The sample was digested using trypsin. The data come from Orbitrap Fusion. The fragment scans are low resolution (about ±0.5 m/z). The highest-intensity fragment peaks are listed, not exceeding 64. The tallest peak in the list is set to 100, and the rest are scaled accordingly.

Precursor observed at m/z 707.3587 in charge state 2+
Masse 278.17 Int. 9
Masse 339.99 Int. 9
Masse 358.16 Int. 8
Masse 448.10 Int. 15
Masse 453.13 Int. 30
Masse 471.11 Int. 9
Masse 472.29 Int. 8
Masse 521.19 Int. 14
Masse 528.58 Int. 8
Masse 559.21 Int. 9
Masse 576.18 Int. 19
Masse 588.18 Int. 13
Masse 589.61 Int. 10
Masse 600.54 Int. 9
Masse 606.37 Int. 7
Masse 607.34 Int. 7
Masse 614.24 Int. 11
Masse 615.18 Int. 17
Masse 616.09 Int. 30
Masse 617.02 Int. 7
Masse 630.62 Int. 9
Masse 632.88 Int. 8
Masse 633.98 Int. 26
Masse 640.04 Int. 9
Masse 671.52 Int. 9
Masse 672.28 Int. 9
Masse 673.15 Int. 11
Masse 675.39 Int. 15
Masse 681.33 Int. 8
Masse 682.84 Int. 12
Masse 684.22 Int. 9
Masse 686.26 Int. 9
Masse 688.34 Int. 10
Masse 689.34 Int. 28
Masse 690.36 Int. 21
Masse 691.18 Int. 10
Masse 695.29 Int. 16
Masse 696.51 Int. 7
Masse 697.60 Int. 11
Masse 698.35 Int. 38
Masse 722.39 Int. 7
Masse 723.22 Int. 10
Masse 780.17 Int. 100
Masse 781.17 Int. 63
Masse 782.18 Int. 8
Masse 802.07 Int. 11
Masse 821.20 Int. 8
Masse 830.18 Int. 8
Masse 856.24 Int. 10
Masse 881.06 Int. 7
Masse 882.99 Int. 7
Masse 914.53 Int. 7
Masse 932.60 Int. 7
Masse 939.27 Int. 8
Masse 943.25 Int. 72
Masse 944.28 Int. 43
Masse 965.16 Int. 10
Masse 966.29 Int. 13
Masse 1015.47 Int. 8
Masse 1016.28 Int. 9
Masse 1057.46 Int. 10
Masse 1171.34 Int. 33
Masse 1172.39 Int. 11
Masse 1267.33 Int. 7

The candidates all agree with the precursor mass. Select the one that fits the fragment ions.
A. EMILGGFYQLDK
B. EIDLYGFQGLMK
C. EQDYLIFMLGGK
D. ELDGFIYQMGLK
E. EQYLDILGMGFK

Answer: B (EIDLYGFQGLMK).

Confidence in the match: high
Annotation: 780.17: y7+ | 943.25: y8+ | 781.17: y7+ M+1 | 944.28: y8+ M+1 | 698.35: p-H2O++ | 1171.34: y10+ | 453.13: b4-H2O+ | 616.09: b5-H2O+ | 576.18: y5+ | 448.10: y4+ | 966.29: b8+ | 673.15: b6-H2O+ | 1172.39: y10+ M+1 | 723.22: y6+ | 471.11: b4+ | 339.99: b3-H2O+ | 358.16: b3+ | 528.58: y9++ | 617.02: b5-H2O+ M+1 | 1267.33: b11+